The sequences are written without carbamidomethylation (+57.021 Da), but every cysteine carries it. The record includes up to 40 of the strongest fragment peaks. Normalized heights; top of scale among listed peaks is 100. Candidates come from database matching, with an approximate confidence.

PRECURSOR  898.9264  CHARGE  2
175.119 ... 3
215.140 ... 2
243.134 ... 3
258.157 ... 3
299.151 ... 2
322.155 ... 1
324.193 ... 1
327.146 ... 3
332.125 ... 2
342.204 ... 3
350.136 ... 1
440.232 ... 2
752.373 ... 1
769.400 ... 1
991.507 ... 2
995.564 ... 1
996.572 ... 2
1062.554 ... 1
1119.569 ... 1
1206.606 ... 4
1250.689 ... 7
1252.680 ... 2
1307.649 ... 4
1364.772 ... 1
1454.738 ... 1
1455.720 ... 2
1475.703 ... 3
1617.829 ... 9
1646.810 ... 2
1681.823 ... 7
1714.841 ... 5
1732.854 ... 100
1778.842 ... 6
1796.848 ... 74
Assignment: DSFLASLTEPEREM[Oxidation]R
Estimated confidence: 0.90
Molecular formula: C75H121N21O28S | Monoisotopic mass: 1795.8411 Da | Precursor error: -1.6 ppm | Cleavages seen: 4 of 14 | Measured neutral mass: 1795.838 Da
Assigned peaks:
175.12,y1
258.16,y2-CH4SO
322.16,y2
332.13,b3-H2O
350.14,b3
769.40,y6-CH4SO
1475.70,b13
1617.83,y14-CH4SO
1681.82,y14
1796.85,parent

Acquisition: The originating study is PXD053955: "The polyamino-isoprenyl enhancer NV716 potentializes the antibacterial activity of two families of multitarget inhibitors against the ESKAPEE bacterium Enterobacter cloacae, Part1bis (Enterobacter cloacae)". Source species: Enterobacter cloacae. Sample conditions: strain: ATCC 23355; material: cell lysate; extract: streptavidin enrichment of click-labelled proteins. Digestion protease: trypsin. Instrument = Q Exactive Plus. These are deconvoluted peaks, so an ion of higher charge, the precursor included, can appear at its 1+ m/z.